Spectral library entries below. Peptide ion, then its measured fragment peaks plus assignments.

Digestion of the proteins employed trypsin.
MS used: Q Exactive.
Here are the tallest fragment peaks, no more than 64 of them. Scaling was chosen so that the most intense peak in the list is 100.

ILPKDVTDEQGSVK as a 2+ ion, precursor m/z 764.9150
129.102	100	y1-H2O
130.086	10	y1-NH3
136.076	5	?
147.113	18	y1
159.113	2	int. SV-CO
175.119	3	?
183.149	8	int. LP-CO
187.108	3	int. SV
199.180	41	a2
211.144	4	int. LP
215.139	9	?
226.119	6	?
226.155	56	int. PK
227.178	10	b2
240.099	3	?
243.134	4	?
244.131	4	int. KD
246.182	7	y2
254.114	3	?
272.123	5	?
312.155	4	?
323.172	4	?
333.214	6	y3
341.182	24	int. PKD
343.198	4	int. KDV
371.193	12	?
390.235	16	y4
412.257	7	?
440.250	10	int. PKDV
500.286	3	y5-H2O
501.270	7	y5-NH3
518.293	10	y5
541.306	3	?
560.224	3	?
594.790	3	y11-NH3++
603.304	23	y11++
629.326	5	y6-H2O
634.312	2	?
642.828	6	y12-H2O++
643.321	5	y12-NH3++
647.336	23	y6
651.830	48	y12++
656.325	7	int. PKDVTD
657.337	3	?
708.376	5	y13++
762.362	14	y7
785.367	6	?
807.400	3	?
814.336	3	?
845.401	3	y8-H2O
863.410	38	y8
913.420	6	?
962.478	25	y9
970.456	4	?
1039.471	3	?
1057.483	7	?
1059.494	7	y10-H2O
1077.505	62	y10
1138.531	3	?
1156.550	7	?
1186.574	3	?
1205.604	11	y11
1285.657	3	?
1302.655	19	y12
ID confidence: secure, 99%

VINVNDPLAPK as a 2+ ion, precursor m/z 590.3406
120.081	15	?
127.087	4	?
129.102	41	y1-H2O
130.087	6	y1-NH3
136.076	18	?
141.102	6	int. AP-CO
143.118	6	?
147.113	13	y1
159.092	6	?
169.097	10	int. AP
169.133	4	?
171.112	4	?
173.128	4	?
175.119	9	?
183.113	4	?
183.149	10	int. PL-CO
185.092	3	?
185.165	100	a2
186.124	27	int. NV-CO
187.144	27	?
197.129	5	?
199.180	4	?
201.123	6	?
211.144	12	int. PL
213.160	28	b2
214.119	14	int. NV
215.139	8	?
226.119	4	?
226.155	16	y2-H2O
228.134	12	int. IN
229.117	4	?
235.120	7	?
240.133	4	?
244.166	58	y2
282.181	18	int. PLA
315.203	21	y3
326.172	4	int. DPL
327.135	5	?
327.203	21	b3
329.145	4	int. VND
339.130	3	?
397.209	4	int. DPLA
412.218	3	?
423.187	5	?
426.157	4	?
440.214	6	int. NDPL
443.188	9	int. NVND
494.222	4	?
511.251	14	?
525.340	56	y5
610.322	6	?
640.372	5	y6
653.324	4	?
707.335	6	?
724.360	11	?
742.456	3	?
754.409	16	y7
779.402	5	?
853.477	6	y8
857.486	4	?
863.467	4	?
950.502	5	y9-NH3
967.521	19	y9
972.510	6	?
ID confidence: secure, 99%

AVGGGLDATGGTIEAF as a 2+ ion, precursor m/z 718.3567
120.081	76	immonium F
129.102	7	?
136.076	8	?
143.118	35	a2
155.081	8	int. AT-H2O
166.086	100	y1
169.134	5	?
171.113	22	b2
173.092	11	int. AT
183.076	7	int. EA-H2O
183.113	6	?
187.144	8	int. TI-CO
191.118	5	?
195.113	6	?
197.129	6	int. TI-H2O
198.087	6	?
201.087	9	int. EA
201.123	7	int. LD-CO
215.139	11	int. TI
226.119	5	?
228.135	5	b3
229.118	13	int. LD
237.123	33	y2
243.134	16	int. IE
249.160	6	?
257.159	7	a4
270.107	6	?
275.176	5	?
283.176	5	?
285.155	8	b4
299.135	6	?
311.172	5	?
314.174	5	?
328.195	4	?
339.203	4	?
341.223	4	?
342.226	5	?
356.191	6	?
400.181	11	?
412.221	5	?
427.273	11	?
440.213	5	?
455.266	6	b6
471.220	5	?
485.197	5	?
509.239	5	?
512.333	10	?
554.254	7	?
570.288	7	b7
572.266	6	?
597.386	18	?
615.399	7	?
623.311	4	b8-H2O
641.326	6	b8
682.437	79	?
700.447	75	?
724.360	8	b9-H2O
742.370	6	b9
751.337	7	?
769.348	10	?
856.411	5	b11
921.442	9	?
939.453	25	b12-H2O
957.468	8	b12
ID confidence: secure, 99%